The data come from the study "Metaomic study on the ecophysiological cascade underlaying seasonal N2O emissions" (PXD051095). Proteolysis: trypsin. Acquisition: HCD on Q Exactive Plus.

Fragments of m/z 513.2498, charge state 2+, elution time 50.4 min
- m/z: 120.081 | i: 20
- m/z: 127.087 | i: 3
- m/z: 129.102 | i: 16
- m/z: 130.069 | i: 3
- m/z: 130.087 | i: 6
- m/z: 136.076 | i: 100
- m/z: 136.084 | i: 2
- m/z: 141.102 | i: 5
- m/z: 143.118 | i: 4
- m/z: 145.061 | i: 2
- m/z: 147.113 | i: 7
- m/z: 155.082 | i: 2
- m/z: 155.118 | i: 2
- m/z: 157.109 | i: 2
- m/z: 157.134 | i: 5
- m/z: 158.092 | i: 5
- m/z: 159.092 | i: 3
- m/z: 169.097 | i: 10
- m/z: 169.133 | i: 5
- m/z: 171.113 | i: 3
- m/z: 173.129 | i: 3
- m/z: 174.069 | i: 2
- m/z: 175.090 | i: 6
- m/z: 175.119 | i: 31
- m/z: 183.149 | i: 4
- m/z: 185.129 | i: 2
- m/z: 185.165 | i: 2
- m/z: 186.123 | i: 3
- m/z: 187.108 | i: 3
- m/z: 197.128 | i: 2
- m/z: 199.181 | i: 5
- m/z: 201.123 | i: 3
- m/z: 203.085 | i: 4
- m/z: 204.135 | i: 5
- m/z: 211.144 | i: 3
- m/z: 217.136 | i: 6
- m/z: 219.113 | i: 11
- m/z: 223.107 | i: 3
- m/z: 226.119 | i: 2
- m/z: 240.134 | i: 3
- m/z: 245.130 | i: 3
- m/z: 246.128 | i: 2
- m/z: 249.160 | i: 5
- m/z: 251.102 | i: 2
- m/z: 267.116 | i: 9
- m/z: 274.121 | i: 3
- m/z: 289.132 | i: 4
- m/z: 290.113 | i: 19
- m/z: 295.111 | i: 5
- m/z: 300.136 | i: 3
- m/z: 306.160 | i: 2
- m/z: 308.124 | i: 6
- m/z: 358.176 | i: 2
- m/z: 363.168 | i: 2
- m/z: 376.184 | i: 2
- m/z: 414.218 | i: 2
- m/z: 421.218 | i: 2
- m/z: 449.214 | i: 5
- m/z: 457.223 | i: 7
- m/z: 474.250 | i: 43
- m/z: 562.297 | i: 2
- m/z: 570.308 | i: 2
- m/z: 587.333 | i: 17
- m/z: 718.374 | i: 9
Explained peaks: {"175.119": "y1 +R", "306.160": "y2 +M", "474.250": "y4 +PA", "587.333": "y5 +L", "718.374": "y6 +M", "145.061": "b2 +GS", "308.124": "b3 +Y", "157.109": "y1-H2O", "158.092": "y1-NH3", "289.132": "y2-NH3", "457.223": "y4-NH3", "570.308": "y5-NH3", "290.113": "b3-H2O", "141.102": "internal PA-CO", "169.097": "internal PA", "175.090": "internal AM-CO", "183.149": "internal LP-CO", "203.085": "internal AM", "211.144": "internal LP", "217.136": "internal ML-CO", "223.107": "internal SY-CO", "245.130": "internal ML", "251.102": "internal SY", "267.116": "internal YM-CO", "295.111": "internal YM", "300.136": "internal PAM", "136.076": "Y immonium"}
Likeliest peptide: GSYMLPAMR (confidence 0.99)
PTMs: none
Calculated mass: 1024.4834 Da
Explained intensity: 67%
Cleavages seen: 6 of 8
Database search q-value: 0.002
Source protein: Acetyl-CoA C-acyltransferase (E4Q23_14075, A0ABX1TZ62)
Neutral mass: 1024.485 Da